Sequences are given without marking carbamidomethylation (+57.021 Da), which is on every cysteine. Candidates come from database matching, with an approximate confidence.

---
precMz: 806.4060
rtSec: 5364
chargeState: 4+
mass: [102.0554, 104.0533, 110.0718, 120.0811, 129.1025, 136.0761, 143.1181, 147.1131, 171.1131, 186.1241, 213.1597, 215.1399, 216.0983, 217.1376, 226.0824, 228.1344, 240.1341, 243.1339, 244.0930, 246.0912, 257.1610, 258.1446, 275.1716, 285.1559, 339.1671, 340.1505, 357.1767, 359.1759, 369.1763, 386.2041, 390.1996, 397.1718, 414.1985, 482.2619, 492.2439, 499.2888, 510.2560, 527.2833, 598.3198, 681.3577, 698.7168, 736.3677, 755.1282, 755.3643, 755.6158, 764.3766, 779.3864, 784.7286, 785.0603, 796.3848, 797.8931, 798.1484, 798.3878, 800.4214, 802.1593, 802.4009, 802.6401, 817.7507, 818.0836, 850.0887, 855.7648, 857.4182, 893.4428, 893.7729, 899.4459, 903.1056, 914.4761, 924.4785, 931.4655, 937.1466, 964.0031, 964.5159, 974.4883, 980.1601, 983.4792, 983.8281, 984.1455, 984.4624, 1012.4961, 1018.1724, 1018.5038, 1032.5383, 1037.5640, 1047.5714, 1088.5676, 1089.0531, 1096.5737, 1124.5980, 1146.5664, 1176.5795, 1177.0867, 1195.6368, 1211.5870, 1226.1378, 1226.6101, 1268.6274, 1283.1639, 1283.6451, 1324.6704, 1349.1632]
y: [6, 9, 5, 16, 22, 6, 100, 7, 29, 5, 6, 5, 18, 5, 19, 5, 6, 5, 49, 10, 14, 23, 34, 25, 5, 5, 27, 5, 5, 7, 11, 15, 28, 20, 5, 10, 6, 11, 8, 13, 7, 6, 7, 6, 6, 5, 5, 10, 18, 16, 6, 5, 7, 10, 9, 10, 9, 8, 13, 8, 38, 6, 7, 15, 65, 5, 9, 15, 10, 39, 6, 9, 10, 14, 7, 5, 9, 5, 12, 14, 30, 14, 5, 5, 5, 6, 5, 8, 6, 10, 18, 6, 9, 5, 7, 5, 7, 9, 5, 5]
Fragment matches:
y1 147.1131
y2 275.1716
y3 390.1996
y5 681.3577
y6 796.3848
y7 924.4785
y8 1037.5640
y9 1124.5980
y10 1195.6368
y10++ 598.3198
y11 1324.6704
y13++ 800.4214
y15++ 914.4761
y17++ 1032.5383
y18++ 1096.5737
y19++ 1176.5795
y19+++ 784.7286
y20+++ 817.7507
y21+++ 855.7648
y22+++ 899.4459
y23+++ 937.1466
y24+++ 980.1601
y25+++ 1018.1724
b2 171.1131
b3 285.1559
b4 414.1985
b5 527.2833
b25+++ 983.4792
y1-H2O 129.1025
y2-NH3 258.1446
b4-NH3 397.1718
b5-NH3 510.2560
a2 143.1181
a3 257.1610
a4 386.2041
a5 499.2888
int(VL) 213.1597
int(EL-CO) 215.1399
int(NE-CO) 216.0983
int(NE-H2O) 226.0824
int(LN) 228.1344
int(EL) 243.1339
int(NE) 244.0930
int(MN) 246.0912
int(LNE-H2O) 339.1671
int(LNE) 357.1767
int(LMN) 359.1759
imm E 102.0554
imm M 104.0533
imm H 110.0718
imm F 120.0811
imm Y 136.0761
y19+++ iso1 785.0603
y20+++ iso1 818.0836
y25+++ iso1 1018.5038
y19++ iso1 1177.0867
Putative peptide: GLNELMNVCQHVLDKFEASIKDYKDQK
Certainty: 0.99
Modified residues: only the fixed ones
Protein match: DNA-directed RNA polymerases I and III subunit RPAC2 (POLR1D, P0DPB6)
Precursor neutral mass: 3221.595 Da

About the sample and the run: The sample was taken from Homo sapiens. Conditions of this sample: extract: whole proteome; method: triplex SILAC (light/medium/heavy), basic reversed-phase fractionation, Q Exactive; silac mix: light DMSO, medium lenalidomide 1 uM, heavy lenalidomide 10 uM; fraction: 10. Proteolytic enzyme: trypsin. Peptides were fragmented with HCD.